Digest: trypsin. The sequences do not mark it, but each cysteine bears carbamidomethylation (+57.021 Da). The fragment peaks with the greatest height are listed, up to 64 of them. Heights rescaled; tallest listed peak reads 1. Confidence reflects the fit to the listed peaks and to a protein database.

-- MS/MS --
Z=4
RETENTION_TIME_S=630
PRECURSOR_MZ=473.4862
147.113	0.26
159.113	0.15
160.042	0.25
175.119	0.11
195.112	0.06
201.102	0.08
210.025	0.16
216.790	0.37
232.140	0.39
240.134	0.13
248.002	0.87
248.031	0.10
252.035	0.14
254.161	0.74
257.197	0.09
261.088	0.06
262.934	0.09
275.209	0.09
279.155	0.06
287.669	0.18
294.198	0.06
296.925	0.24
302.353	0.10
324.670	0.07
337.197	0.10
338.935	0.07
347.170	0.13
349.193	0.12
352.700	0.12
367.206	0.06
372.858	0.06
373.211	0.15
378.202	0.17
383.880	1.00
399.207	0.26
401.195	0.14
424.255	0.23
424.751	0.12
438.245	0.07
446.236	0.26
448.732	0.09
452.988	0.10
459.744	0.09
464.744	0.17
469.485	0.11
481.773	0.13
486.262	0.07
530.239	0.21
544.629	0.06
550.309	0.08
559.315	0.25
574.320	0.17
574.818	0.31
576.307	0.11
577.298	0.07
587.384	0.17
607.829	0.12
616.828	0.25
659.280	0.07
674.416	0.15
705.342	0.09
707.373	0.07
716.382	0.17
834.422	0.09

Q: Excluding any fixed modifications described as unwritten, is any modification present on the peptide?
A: Yes, the peptide is modified: oxidation on M3.

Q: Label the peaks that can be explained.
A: 147.113 y1 | 201.102 b3^2 | 254.161 b2 | 257.197 y2-H2O | 275.209 y2 | 294.198 y5^2 | 337.197 b3-CH4SO | 373.211 y10^3 | 401.195 b3 | 530.239 b4 | 550.309 y10-H2O^2 | 559.315 y10^2 | 587.384 y5 | 607.829 y11-H2O^2 | 616.828 y11^2 | 659.280 b5 | 674.416 y6

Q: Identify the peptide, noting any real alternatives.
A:
  RPM[Oxidation]EEDGEEKSPSKKK (almost certain)